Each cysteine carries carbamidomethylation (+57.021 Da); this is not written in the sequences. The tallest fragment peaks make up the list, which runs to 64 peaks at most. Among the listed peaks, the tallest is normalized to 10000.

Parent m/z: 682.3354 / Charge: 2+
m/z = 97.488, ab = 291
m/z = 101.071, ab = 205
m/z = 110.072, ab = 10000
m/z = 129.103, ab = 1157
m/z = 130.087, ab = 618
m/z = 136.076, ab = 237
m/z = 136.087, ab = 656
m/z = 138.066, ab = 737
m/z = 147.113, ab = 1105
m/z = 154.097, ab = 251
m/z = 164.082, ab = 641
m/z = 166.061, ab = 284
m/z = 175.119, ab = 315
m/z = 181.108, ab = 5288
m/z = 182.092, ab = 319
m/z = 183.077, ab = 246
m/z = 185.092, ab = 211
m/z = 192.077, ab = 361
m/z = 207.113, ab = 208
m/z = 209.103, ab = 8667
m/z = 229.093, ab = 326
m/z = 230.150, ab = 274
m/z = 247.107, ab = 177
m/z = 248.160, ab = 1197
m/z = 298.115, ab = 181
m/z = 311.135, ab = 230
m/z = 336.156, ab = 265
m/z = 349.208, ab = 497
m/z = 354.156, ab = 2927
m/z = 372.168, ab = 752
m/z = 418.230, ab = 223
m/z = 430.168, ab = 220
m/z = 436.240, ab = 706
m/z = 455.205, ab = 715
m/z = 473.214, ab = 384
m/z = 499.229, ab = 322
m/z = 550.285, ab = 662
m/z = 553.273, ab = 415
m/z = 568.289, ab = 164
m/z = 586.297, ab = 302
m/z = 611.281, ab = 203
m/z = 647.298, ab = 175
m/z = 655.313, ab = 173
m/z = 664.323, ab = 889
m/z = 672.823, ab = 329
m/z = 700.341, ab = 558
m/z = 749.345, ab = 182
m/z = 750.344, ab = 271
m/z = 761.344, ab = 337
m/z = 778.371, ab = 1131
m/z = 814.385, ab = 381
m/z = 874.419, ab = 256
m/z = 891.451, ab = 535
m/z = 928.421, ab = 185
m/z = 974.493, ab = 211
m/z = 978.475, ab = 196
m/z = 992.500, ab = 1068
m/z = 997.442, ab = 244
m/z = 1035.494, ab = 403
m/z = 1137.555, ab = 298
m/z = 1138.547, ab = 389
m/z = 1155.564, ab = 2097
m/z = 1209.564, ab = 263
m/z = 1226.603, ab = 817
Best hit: HAYTLNNNSTTK [high]
Mods: none
Error: +2.5 ppm
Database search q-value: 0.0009
Order not shown by the fragments: none
Annotated peaks:
- 147.113: y1+
- 248.160: y2+
- 349.208: y3+
- 436.240: y4+
- 550.285: y5+
- 664.323: y6+
- 778.371: y7+
- 891.451: y8+
- 992.500: y9+
- 1155.564: y10+
- 1226.603: y11+
- 209.103: b2+
- 372.168: b3+
- 473.214: b4+
- 586.297: b5+
- 700.341: b6+
- 814.385: b7+
- 928.421: b8+
- 129.103: y1-H2O+
- 130.087: y1-NH3+
- 230.150: y2-H2O+
- 418.230: y4-H2O+
- 647.298: y6-NH3+
- 761.344: y7-NH3+
- 874.419: y8-NH3+
- 974.493: y9-H2O+
- 1137.555: y10-H2O+
- 1138.547: y10-NH3+
- 1209.564: y11-NH3+
- 354.156: b3-H2O+
- 455.205: b4-H2O+
- 568.289: b5-H2O+
- 997.442: b9-H2O+
- 499.229: b9-H2O++
- 181.108: a2+
- 229.093: int NN
- 336.156: int AYT
- 430.168: int NNNS
- 110.072: H immonium
- 136.076: Y immonium

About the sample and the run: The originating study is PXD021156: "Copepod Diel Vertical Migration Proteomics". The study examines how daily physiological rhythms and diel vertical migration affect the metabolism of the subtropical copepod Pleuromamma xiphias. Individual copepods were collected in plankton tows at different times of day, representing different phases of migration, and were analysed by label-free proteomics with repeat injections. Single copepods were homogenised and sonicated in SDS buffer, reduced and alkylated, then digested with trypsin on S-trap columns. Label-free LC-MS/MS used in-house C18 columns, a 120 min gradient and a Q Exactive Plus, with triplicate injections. The peptides come from proteins digested with trypsin. Fragmentation technique: HCD.